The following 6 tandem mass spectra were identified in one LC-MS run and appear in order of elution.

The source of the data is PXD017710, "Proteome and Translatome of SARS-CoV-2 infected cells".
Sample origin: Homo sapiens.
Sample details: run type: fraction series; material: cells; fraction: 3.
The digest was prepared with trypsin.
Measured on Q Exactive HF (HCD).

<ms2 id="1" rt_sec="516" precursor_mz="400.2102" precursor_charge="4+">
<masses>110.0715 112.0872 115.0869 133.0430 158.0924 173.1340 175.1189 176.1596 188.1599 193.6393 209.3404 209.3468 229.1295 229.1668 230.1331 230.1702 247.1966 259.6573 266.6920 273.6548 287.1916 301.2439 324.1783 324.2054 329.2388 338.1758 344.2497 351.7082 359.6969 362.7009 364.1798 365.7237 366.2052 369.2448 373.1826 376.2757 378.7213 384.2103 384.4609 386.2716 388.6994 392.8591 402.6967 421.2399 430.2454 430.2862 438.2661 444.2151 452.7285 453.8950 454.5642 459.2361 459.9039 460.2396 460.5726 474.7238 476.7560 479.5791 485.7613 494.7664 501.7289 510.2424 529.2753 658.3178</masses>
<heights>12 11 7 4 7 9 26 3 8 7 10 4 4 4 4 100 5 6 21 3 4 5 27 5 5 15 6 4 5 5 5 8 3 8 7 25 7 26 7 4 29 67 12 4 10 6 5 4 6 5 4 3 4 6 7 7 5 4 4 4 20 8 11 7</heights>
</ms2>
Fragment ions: 112.0872 imm R-NH3 | 133.0430 imm C(cam) | 193.6393 b1++ | 230.1702 tag ion | 266.6920 y2++ | 273.6548 b2++ | 324.2054 y3++ | 338.1758 b3++ | 376.2757 y1 | 384.2103 precursor-CH4SO++++ | 384.4609 precursor-CH4SO++++ M+1 | 386.2716 b1 | 402.6967 b4++ | 529.2753 b2-NH3 | 658.3178 b3-NH3
Best candidate: [TMT6plex]-RC[Carbamidomethyl]EEM[Oxidation]DRK[TMT6plex]
Probability: 99%
Explained intensity: 38%
From protein: V-type proton ATPase 116 kDa subunit a 1 (ATP6V0A1, Q93050)
Species: Homo sapiens
Residues whose order the peaks leave open: none

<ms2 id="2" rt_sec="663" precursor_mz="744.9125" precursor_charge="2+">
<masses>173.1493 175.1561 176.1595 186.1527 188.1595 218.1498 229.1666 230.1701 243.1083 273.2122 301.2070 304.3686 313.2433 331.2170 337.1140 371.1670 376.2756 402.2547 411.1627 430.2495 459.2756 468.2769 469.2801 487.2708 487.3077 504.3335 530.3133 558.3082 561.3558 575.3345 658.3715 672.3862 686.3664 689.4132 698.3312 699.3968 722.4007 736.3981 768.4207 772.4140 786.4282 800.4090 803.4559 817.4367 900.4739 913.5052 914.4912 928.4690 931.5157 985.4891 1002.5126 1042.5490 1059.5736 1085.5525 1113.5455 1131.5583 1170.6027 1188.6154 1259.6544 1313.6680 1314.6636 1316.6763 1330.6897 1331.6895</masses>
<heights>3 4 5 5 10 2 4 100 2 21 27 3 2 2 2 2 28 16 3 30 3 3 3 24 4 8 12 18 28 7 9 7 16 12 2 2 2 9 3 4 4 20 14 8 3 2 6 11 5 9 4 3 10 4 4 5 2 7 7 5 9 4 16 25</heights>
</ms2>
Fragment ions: 230.1701 tag ion | 243.1083 internal QN | 273.2122 a1 | 301.2070 b1 | 371.1670 internal QNQ | 376.2756 y1 | 402.2547 a2 | 430.2495 b2 | 459.2756 a3 | 487.2708 b3 | 487.3077 y2-NH3 | 504.3335 y2 | 530.3133 a4 | 558.3082 b4 | 561.3558 y3 | 658.3715 a5 | 672.3862 y4-NH3 | 686.3664 b5 | 689.4132 y4 | 736.3981 precursor-NH3++ | 772.4140 a6 | 786.4282 y5-NH3 | 800.4090 b6 | 803.4559 y5 | 900.4739 a7 | 914.4912 y6-NH3 | 928.4690 b7 | 931.5157 y6 | 985.4891 b8 | 1042.5490 y8-NH3 | 1059.5736 y8 | 1085.5525 a9 | 1113.5455 b9 | 1170.6027 y9-H2O | 1188.6154 y9
Best candidate: [TMT6plex]-AEGAQNQGQK[TMT6plex]
Probability: 99%
Explained intensity: 76%
From protein: Ribosome-binding protein 1 (RRBP1, Q9P2E9)
Species: Homo sapiens
Residues whose order the peaks leave open: none

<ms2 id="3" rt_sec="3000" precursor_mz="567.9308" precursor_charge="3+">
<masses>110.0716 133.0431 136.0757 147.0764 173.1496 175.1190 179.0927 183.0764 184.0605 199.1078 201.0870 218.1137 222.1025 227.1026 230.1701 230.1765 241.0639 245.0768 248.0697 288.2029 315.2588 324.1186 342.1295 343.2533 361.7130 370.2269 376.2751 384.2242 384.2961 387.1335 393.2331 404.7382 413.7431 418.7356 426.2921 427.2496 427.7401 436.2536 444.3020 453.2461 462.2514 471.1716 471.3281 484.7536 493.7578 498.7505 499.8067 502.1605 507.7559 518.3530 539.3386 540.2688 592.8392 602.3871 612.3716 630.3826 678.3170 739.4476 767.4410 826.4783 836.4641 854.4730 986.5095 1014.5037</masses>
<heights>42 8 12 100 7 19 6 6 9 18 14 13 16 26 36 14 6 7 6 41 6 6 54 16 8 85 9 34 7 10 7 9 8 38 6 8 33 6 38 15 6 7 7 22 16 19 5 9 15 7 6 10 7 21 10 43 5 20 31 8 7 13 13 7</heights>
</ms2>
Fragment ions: 110.0716 imm H | 133.0431 imm C(cam) | 147.0764 y1 | 199.1078 internal PE-CO | 201.0870 y2-NH3 | 218.1137 y2 | 227.1026 internal PE | 230.1701 tag ion | 245.0768 internal ED | 248.0697 internal SC[Carbamidomethyl] | 315.2588 a1 | 324.1186 internal PED-H2O | 342.1295 internal PED | 343.2533 b1 | 384.2242 b4++ | 387.1335 internal C[Carbamidomethyl]PE | 418.7356 b5-H2O++ | 426.2921 b2-H2O | 427.7401 b5++ | 444.3020 b2 | 471.1716 internal PEDE | 498.7505 b6-H2O++ | 502.1605 internal C[Carbamidomethyl]PED | 507.7559 b6++ | 602.3871 a3 | 612.3716 b3-H2O | 630.3826 b3 | 678.3170 b9++ | 739.4476 a4 | 767.4410 b4 | 826.4783 a5 | 836.4641 b5-H2O | 854.4730 b5 | 986.5095 a6 | 1014.5037 b6
Best candidate: [TMT6plex]-LTWHSC[Carbamidomethyl]PEDEAQ
Probability: 99%
Explained intensity: 66%
From protein: Chromobox protein homolog 3 (CBX3, Q13185)
Species: Homo sapiens
Residues whose order the peaks leave open: P7-D9

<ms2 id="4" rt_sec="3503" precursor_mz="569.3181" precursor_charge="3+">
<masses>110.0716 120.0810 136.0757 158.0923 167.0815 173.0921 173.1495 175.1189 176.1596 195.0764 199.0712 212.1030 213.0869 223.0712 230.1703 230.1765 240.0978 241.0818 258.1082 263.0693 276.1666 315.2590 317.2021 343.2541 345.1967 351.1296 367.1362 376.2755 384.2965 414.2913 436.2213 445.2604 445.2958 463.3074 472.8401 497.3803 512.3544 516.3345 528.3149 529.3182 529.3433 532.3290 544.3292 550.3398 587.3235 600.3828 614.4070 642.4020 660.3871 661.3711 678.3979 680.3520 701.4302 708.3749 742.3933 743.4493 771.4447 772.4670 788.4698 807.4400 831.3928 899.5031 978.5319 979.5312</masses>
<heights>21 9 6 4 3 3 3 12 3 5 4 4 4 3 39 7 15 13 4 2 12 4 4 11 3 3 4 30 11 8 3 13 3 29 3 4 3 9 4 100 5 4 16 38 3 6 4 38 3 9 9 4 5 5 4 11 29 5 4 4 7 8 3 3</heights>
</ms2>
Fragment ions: 230.1703 tag ion | 240.0978 internal EQ-H2O | 258.1082 internal EQ | 315.2590 a1 | 343.2541 b1 | 376.2755 y1 | 414.2913 b2 | 445.2958 y2-H2O | 463.3074 y2 | 529.3182 b3 | 532.3290 y3-H2O | 550.3398 y3 | 614.4070 a4 | 642.4020 b4 | 660.3871 y4-H2O | 661.3711 y4-NH3 | 678.3979 y4 | 743.4493 a5 | 771.4447 b5 | 807.4400 y5 | 899.5031 b6
Best candidate: [TMT6plex]-LADLEQEQSSK[TMT6plex]
Probability: 99%
Explained intensity: 62%
From protein: Specifically androgen-regulated gene protein (SARG, Q9BW04)
Species: Homo sapiens
Residues whose order the peaks leave open: none

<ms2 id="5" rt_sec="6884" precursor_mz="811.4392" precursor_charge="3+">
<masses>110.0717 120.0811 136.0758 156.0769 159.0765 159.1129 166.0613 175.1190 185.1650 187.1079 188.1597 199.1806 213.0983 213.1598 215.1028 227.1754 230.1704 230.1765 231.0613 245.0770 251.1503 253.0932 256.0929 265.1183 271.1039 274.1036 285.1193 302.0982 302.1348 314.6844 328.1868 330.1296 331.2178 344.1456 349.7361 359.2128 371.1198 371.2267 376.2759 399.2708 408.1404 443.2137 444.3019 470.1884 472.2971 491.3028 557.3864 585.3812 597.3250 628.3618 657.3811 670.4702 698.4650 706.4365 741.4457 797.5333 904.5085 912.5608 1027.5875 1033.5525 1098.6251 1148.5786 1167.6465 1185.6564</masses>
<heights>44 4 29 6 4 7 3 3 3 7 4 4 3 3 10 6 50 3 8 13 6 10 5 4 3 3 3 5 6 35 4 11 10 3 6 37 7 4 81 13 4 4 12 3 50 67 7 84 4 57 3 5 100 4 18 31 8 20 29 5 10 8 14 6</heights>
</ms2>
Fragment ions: 110.0717 imm H | 136.0758 imm Y | 159.0765 internal AS | 159.1129 internal SV-CO | 185.1650 internal LV-CO | 187.1079 internal SV | 199.1806 internal II-CO | 213.1598 internal LV | 215.1028 internal VD | 227.1754 internal II | 230.1704 tag ion | 231.0613 internal DD | 245.0770 internal DE | 251.1503 internal LH | 253.0932 internal HD | 256.0929 internal DAS-H2O | 274.1036 internal DAS | 302.0982 internal DDA | 302.1348 internal SVD | 314.6844 y3++ | 328.1868 internal LVD | 330.1296 internal VDD | 331.2178 a1 | 344.1456 internal VDE | 359.2128 b1 | 371.2267 y4++ | 376.2759 y1 | 408.1404 internal DEY | 443.2137 internal LVDD | 444.3019 a2 | 472.2971 b2 | 491.3028 y2 | 557.3864 a3 | 585.3812 b3 | 628.3618 y3 | 670.4702 a4 | 698.4650 b4 | 741.4457 y4 | 797.5333 b5 | 904.5085 y5 | 912.5608 b6 | 1027.5875 b7 | 1033.5525 y6 | 1098.6251 b8 | 1148.5786 y7 | 1167.6465 b9-H2O | 1185.6564 b9
Best candidate: [TMT6plex]-EIILVDDASVDEYLHDK[TMT6plex]
Probability: 99%
Explained intensity: 93%
From protein: Polypeptide N-acetylgalactosaminyltransferase 3 (GALNT3, Q14435)
Species: Homo sapiens
Residues whose order the peaks leave open: none

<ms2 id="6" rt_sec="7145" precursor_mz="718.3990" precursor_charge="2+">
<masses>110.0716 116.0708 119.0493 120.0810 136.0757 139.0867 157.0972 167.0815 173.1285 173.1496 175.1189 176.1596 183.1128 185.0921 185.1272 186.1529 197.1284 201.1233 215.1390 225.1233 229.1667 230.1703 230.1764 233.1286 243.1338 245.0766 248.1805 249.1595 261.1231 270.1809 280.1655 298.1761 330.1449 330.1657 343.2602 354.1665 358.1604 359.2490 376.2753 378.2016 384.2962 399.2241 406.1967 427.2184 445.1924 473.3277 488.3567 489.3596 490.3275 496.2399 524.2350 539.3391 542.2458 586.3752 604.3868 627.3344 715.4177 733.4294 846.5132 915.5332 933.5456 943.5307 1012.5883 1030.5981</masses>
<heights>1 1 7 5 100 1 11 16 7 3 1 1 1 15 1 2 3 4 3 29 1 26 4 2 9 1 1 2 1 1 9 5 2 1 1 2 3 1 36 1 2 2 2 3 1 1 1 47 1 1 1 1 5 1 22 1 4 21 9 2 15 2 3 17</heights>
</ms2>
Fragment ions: 136.0757 imm Y | 157.0972 internal PS-CO | 167.0815 internal PS-H2O | 173.1285 internal SL-CO | 183.1128 internal SL-H2O | 185.0921 internal PS | 201.1233 internal SL | 215.1390 a2 | 225.1233 b2-H2O | 230.1703 tag ion | 233.1286 internal YP-CO | 243.1338 b2 | 245.0766 internal ED | 261.1231 internal YP | 280.1655 internal PSL-H2O | 298.1761 internal PSL | 330.1657 internal SLE | 358.1604 internal LED | 359.2490 y1-NH3 | 376.2753 y1 | 378.2016 a3 | 406.1967 b3 | 427.2184 internal PSLE | 445.1924 internal SLED | 489.3596 y2 | 542.2458 internal PSLED | 586.3752 y3-H2O | 604.3868 y3 | 715.4177 y4-H2O | 733.4294 y4 | 846.5132 y5 | 915.5332 y6-H2O | 933.5456 y6 | 1012.5883 y7-H2O | 1030.5981 y7
Best candidate: [Acetyl]-SLYPSLEDLK[TMT6plex]
Probability: 99%
Explained intensity: 89%
Residues whose order the peaks leave open: S1-L2